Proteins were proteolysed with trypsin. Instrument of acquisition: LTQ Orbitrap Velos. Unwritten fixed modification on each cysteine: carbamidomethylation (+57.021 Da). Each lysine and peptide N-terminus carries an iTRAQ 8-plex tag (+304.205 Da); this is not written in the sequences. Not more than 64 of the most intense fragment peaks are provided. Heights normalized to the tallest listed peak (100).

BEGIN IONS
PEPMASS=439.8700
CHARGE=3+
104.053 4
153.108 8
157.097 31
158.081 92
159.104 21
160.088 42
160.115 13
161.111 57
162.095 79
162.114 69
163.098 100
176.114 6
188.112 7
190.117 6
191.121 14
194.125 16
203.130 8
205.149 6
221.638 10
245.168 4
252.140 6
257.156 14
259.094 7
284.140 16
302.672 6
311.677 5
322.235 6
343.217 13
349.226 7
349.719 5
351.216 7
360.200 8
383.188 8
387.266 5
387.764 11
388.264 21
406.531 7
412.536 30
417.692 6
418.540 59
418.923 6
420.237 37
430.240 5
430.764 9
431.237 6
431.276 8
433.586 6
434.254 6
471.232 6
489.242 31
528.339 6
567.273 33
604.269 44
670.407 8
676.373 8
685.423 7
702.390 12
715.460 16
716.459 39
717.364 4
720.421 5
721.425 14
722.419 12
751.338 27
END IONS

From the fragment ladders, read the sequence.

The 3+ precursor ion, m/z 439.8700, has neutral mass 1316.588 Da.

y ladder, starting at 19.018 for water plus a proton, read from the C-terminus:
y? 360.200: +341.182 = a gap, left open
y? 489.242: +129.042 = E
y? 604.269: +115.027 = D
y? 751.338: +147.069 = F
End of the y ladder to MH+: 566.26 = a gap consistent with D + M(+15.99), after taking off the terminal +304.21

b series | from N-terminus | start H+ (1.007):
b1 420.237: +419.230 = D with the terminal +304.21
b2 567.273: +147.036 = M(+15.99)

From these steps alone: DM[+15.9949]FDE<gap 341.182>.

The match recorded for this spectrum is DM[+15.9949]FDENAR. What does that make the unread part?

NAR weighs 341.181, for the gap of 341.182.
Whole peptide: calculated 1316.597 Da, measured 1316.588.

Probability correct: 99%
Fragment annotation: 104.053 immonium M, 360.200 y3, 418.540 precursor-CH4SO(3+), 420.237 b1, 471.232 y4-H2O, 489.242 y4, 567.273 b2, 604.269 y5, 751.338 y6